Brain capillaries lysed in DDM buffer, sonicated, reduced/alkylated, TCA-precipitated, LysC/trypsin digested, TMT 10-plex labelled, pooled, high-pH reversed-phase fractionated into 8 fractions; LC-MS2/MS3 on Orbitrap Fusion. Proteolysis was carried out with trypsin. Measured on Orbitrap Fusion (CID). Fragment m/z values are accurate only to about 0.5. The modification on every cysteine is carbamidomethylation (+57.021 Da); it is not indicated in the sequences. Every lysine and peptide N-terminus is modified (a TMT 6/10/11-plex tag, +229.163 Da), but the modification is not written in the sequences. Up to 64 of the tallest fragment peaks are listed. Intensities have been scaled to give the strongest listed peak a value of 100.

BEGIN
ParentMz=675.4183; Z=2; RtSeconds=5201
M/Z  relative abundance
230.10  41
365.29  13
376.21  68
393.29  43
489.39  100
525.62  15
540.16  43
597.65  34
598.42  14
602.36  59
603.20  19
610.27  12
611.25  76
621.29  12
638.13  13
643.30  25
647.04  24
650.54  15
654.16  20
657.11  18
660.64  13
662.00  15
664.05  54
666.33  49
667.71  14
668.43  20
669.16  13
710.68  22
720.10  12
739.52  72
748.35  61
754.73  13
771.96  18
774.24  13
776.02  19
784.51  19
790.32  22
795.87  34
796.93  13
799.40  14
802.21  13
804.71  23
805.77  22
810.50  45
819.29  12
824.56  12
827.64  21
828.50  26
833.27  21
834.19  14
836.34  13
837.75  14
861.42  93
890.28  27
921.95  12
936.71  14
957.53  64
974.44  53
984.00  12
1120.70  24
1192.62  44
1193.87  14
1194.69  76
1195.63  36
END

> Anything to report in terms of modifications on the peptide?
No.

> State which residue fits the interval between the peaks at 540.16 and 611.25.
Subtraction gives 71.09, which matches the residue mass of alanine (A) (71.04).

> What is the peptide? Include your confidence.
YFAHIIK
Reliability: 99%

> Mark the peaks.
365.29: a1+
376.21: y1+
393.29: b1+
489.39: y2+
540.16: b2+
602.36: y3+
603.20: y3+ isotope
611.25: b3+
666.33: parent-H2O++
739.52: y4+
748.35: b4+
810.50: y5+
861.42: b5+
957.53: y6+
974.44: b6+

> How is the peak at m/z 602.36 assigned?
m/z: 602.36 | Ion: y3+ | Description: the last 3 residues (IIK), charge 1+

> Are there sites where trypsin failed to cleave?
No.

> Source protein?
AMP deaminase 2 (AMPD2, Q01433), residues 463 to 469.